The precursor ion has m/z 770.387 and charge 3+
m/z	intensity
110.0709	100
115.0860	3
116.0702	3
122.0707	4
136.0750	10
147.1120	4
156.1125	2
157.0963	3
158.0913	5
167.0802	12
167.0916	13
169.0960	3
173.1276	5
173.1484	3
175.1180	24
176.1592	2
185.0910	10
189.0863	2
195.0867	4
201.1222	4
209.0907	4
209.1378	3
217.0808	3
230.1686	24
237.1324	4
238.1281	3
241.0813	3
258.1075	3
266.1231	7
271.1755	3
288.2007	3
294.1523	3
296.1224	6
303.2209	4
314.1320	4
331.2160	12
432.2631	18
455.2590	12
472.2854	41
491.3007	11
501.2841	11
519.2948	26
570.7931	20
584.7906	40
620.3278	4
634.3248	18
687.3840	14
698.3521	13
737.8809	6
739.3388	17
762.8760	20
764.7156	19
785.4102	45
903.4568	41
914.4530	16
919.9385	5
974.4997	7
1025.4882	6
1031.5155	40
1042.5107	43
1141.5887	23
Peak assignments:
y1 +R	175.12
y2 +L	288.20
y4 +PS	472.29
y7 +PSE	785.41
y8 +E	914.45
y9 +Q	1042.51
y10 +V	1141.59
b1 +(tmt)-T	331.22
b2 +T	432.26
b3 +S	519.29
b5 +PA	687.38
b7 +TD	903.46
b8 +A	974.50
b9 +G	1031.52
b10^2 +H	584.79
b11^2 +V	634.32
b12^2 +Q	698.35
b13^2 +E	762.88
y1-NH3	158.09
y2-NH3	271.18
y4-NH3	455.26
y9-NH3	1025.49
b3-H2O	501.28
a1	303.22
a3	491.30
precursor-NH3^3	764.72
internal-SP-CO	157.10
internal-SP-H2O	167.08
internal-GH-CO	167.09
internal-PA	169.10
internal-SL-CO	173.13
internal-SP	185.09
internal-TS	189.09
internal-GH	195.09
internal-SL	201.12
internal-HV-CO	209.14
internal-TD	217.08
internal-HV	237.13
internal-QE	258.11
internal-AGH	266.12
internal-GHV	294.15
internal-EPS-H2O	296.12
internal-EPS	314.13
imm(H)	110.07
cleaved tag	230.17
Top hit: (tmt)-TTSPATDAGHVQEPSEPSLR
Confidence in the match: 99%
Chemical formula: C94[13C]4H158N27[15N]O36 | Theoretical neutral mass: 2308.1498 Da | Bonds covered: 14 of 19 | Source protein: Aminoacyl tRNA synthase complex-interacting multifunctional protein 2 (Aimp2, Q32PX2) | Position in protein: 34-53 | Organism: Rattus norvegicus | Order taken from the database: P4-A5, T6-D7, P14-E16, P17-S18

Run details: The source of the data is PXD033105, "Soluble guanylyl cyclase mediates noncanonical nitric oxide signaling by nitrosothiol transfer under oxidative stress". Species in the dataset: Mus musculus and Rattus norvegicus. The protease used was trypsin. The mass spectrometer used for acquisition was Q Exactive HF.